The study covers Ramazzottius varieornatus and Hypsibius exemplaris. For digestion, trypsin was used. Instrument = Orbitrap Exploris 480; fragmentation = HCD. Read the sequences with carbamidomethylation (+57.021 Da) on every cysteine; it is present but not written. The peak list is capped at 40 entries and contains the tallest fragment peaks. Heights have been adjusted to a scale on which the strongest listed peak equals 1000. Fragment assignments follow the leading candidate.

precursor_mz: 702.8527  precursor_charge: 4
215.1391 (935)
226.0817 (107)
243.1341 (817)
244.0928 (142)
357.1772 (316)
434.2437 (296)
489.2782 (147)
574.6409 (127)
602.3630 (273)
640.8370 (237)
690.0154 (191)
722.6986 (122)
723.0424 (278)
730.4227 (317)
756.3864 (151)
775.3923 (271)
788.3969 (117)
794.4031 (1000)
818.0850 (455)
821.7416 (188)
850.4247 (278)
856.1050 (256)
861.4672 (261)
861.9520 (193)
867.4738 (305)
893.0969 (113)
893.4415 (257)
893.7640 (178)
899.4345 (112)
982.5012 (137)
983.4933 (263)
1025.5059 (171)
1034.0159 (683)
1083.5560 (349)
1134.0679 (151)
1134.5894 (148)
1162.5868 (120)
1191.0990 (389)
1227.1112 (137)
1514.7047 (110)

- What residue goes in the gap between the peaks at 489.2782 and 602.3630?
  Measured gap 113.0848 versus residue mass 113.0841: a match to leucine or isoleucine (L/I).

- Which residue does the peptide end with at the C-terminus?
  Arginine, symbol R.

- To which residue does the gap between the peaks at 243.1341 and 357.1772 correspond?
  The match is asparagine (N): gap 114.0431, residue mass 114.0429.

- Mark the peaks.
  m/z 794.40: y22+++
m/z 215.14: a2
m/z 243.13: b2
m/z 1034.02: y18++
m/z 818.09: y23+++
m/z 1191.10: y22++
m/z 1083.56: y19++
m/z 730.42: y6
m/z 357.18: b3
m/z 867.47: y7
m/z 434.24: y7++
m/z 602.36: y5
m/z 775.39: y21+++
m/z 983.49: y17++
m/z 640.84: y11++
m/z 1025.51: y18-NH3++
m/z 756.39: y20+++
m/z 1134.07: y20++
m/z 489.28: y4
m/z 244.09: int EN
m/z 982.50: y8
m/z 574.64: y15+++
m/z 722.70: y19+++
m/z 1162.59: y21++
m/z 226.08: int EN-H2O

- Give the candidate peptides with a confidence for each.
  IENAGGTVTEDGRIDANLDHQINLSR
Chance of being right: 99%

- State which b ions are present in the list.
  b2 and b3.

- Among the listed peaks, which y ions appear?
  y4, y5, y6, y7, y8, y11, y15, y17, y18, y19, y20, y21, y22 and y23.

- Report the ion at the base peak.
  Assignment for m/z 794.4031: y22+++, i.e. the last 22 residues (GGTVTEDGRIDANLDHQINLSR), charge 3+.